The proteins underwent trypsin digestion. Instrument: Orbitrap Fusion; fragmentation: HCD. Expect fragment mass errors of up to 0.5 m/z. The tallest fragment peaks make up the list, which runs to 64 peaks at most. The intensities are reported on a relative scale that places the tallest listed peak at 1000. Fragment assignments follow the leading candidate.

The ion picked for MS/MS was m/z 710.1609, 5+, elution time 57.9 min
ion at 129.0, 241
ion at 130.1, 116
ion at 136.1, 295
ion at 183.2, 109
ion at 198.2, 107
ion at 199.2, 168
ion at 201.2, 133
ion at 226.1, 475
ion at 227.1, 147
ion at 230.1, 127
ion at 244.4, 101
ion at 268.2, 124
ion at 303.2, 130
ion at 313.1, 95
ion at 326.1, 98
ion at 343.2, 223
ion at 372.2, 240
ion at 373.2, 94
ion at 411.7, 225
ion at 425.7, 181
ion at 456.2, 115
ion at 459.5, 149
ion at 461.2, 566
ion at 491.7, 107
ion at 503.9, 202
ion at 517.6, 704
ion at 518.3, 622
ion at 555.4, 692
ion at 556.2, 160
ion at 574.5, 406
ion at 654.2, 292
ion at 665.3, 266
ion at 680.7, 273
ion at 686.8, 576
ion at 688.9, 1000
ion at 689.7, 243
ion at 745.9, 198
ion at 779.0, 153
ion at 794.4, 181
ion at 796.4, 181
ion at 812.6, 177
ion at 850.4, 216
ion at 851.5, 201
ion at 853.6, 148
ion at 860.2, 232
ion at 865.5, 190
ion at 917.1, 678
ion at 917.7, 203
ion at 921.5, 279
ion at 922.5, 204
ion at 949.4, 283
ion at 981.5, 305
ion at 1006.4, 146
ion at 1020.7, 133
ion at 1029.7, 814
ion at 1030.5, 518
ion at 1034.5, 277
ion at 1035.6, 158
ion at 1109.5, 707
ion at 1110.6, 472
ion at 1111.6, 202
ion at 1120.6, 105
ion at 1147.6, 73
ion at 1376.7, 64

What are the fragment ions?
372.2,y3
665.3,y5
794.4,y6
865.5,y7
1109.5,y9
555.4,y9(2+)
917.1,y15(2+)
981.5,y16(2+)
1029.7,y17(2+)
686.8,y17(3+)
226.1,b2
654.2,b6
850.4,b8
425.7,b8(2+)
921.5,b9
461.2,b9(2+)
1034.5,b10
517.6,b10(2+)
1147.6,b11
574.5,b11(2+)
1376.7,b13
688.9,b13(2+)
129.0,y1-H2O
198.2,a2
136.1,imm Y
922.5,b9 M+1
1035.6,b10 M+1
1110.6,y9 M+1

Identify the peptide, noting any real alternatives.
{"KPGYHAPVALLNDIPQSTEQYDPFAEHRPQK": "very strong"}

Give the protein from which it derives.
Splicing factor 3B subunit 1 (sf3b1, O57683), residues 79 to 109; number of other genes with the same peptide: 2.

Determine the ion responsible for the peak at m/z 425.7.
Assignment for m/z 425.7: b8(2+), i.e. the first 8 residues (KPGYHAPV), charge 2+.

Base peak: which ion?
The ion b13(2+) accounts for m/z 688.9: the first 13 residues (KPGYHAPVALLND), charge 2+.

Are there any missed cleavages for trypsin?
No missed sites.